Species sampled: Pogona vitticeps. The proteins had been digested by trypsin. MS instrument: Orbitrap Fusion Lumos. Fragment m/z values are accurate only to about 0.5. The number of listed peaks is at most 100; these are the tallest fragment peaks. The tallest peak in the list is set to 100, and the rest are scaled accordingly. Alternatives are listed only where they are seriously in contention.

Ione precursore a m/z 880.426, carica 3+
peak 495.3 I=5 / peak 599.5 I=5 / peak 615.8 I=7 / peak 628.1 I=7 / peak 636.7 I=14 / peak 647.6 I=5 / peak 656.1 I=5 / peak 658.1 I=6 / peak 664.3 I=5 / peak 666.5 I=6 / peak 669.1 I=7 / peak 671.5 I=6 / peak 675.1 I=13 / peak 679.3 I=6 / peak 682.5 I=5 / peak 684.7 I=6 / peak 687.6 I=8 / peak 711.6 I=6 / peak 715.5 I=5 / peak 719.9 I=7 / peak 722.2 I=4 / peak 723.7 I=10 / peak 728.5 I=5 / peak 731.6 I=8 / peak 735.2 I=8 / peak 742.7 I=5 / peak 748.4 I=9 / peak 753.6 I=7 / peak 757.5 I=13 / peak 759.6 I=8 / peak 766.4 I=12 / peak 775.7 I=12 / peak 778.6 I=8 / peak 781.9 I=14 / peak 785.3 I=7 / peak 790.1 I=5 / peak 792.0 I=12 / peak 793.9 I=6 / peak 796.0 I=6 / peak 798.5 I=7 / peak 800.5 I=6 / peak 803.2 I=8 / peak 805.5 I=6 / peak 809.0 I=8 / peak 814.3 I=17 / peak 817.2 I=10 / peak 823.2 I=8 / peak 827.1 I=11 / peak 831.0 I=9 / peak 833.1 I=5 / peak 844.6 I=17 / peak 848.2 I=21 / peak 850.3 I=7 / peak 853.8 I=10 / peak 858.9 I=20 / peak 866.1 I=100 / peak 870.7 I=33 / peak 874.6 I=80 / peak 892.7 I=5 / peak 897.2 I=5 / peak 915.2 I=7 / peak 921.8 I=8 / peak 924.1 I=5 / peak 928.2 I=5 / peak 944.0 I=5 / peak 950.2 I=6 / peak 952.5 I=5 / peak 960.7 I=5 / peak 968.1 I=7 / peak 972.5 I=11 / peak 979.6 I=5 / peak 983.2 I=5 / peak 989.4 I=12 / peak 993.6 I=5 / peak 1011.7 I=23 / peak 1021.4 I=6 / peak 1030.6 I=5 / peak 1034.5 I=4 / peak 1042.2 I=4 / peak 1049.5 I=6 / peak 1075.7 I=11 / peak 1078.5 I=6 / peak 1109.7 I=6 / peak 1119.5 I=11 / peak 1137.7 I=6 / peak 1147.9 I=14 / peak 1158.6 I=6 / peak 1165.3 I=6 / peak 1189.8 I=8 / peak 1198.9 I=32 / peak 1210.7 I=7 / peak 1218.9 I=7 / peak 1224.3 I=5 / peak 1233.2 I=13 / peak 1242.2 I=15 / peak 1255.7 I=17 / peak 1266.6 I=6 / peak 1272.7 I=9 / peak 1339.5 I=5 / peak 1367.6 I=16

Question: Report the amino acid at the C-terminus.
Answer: That is arginine (R).

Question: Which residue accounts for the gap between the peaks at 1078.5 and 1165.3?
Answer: Gap 86.8: serine (S), residue mass 87.0.

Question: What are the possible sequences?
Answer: SRTGSESSQTGSTTPSVGTGPTGRTSR
Estimated probability: 99%

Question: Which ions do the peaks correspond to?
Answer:
| m/z | ion |
|---|---|
| 989.4 | y10+ |
| 1272.7 | y13+ |
| 636.7 | y13++ |
| 781.9 | y16++ |
| 1011.7 | y21++ |
| 1119.5 | y23++ |
| 1147.9 | y24++ |
| 1198.9 | y25++ |
| 1021.4 | b10+ |
| 1078.5 | b11+ |
| 1165.3 | b12+ |
| 1266.6 | b13+ |
| 1367.6 | b14+ |
| 1233.2 | b26++ |
| 814.3 | y8-NH3+ |
| 972.5 | y10-NH3+ |
| 874.6 | precursor-H2O+++ |